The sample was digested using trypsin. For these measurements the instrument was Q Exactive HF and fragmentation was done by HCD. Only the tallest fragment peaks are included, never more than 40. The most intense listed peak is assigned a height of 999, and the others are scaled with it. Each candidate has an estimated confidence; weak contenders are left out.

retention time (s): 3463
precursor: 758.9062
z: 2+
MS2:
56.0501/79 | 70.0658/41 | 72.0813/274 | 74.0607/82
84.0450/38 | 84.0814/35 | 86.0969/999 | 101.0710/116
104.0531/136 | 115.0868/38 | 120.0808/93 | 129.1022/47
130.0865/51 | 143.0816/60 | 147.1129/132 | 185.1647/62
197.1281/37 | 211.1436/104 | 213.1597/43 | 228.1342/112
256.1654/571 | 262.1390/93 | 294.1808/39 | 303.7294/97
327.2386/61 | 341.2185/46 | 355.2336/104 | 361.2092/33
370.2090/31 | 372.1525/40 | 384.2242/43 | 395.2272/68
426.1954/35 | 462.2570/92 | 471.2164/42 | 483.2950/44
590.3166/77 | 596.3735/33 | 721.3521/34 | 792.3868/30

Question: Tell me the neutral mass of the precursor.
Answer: Evaluating 2 × (m/z − 1.00728) gives 1515.798 Da.

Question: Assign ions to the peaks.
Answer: imm V at 72.0813, imm T at 74.0607, imm E-H2O at 84.0450, imm K-NH3 at 84.0814, imm L/I at 86.0969, imm Q at 101.0710, imm M at 104.0531, a2 at 115.0868, y1-H2O at 129.1022, y1-NH3 at 130.0865, b2 at 143.0816, y1 at 147.1129, int(IV-CO) at 185.1647, int(IV) at 213.1597, int(VQ) at 228.1342, b3 at 256.1654, y2 at 262.1390, a4 at 327.2386, int(IVQ) at 341.2185, b4 at 355.2336, y3 at 361.2092, y4 at 462.2570, b5 at 483.2950, y6 at 590.3166, b6 at 596.3735, y7 at 721.3521, y8 at 792.3868

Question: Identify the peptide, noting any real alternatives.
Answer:
1. AAIVQLEAMGATVDK - confident, 99%

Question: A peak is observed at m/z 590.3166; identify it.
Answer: m/z 590.3166 is identified as y6, representing the last 6 residues (GATVDK), charge 1+.

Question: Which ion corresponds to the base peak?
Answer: At m/z 86.0969: imm L/I, corresponding to the immonium ion of leucine or isoleucine.

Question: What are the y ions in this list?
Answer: y1, y2, y3, y4, y6, y7 and y8.

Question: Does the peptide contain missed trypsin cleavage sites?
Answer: No, none.